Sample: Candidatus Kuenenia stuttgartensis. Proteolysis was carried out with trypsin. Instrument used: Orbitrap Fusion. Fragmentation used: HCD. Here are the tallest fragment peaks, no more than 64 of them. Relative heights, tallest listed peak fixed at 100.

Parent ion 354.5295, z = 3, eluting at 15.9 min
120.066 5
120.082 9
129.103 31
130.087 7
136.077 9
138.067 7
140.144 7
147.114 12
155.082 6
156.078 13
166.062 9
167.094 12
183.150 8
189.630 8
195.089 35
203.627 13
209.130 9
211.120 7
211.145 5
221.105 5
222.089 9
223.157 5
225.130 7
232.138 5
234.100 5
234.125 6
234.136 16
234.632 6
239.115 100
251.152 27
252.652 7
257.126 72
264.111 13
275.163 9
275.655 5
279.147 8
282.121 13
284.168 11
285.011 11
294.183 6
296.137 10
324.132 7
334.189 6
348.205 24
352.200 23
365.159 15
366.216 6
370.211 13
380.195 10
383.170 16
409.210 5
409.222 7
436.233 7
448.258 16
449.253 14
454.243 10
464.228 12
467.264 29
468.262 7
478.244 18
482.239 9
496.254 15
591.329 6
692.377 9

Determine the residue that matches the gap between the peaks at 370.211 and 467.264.
Observed difference: 97.053. Matching residue: proline (P). Residue mass: 97.053.

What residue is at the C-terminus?
Threonine (T)

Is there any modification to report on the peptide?
No modifications to list.

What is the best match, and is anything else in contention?
ITHGSVPLHT [0.95]

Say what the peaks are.
120.066 y1, 225.130 y4-H2O(2+), 234.136 y4(2+), 239.115 y2-H2O, 257.126 y2, 264.111 internal HGS-H2O, 282.121 internal HGS, 296.137 internal THG, 334.189 b3-H2O, 348.205 internal PLH, 352.200 b3, 370.211 y3, 383.170 internal THGS, 409.222 b4, 449.253 y4-H2O, 467.264 y4, 468.262 a5, 478.244 b5-H2O, 496.254 b5, 692.377 b7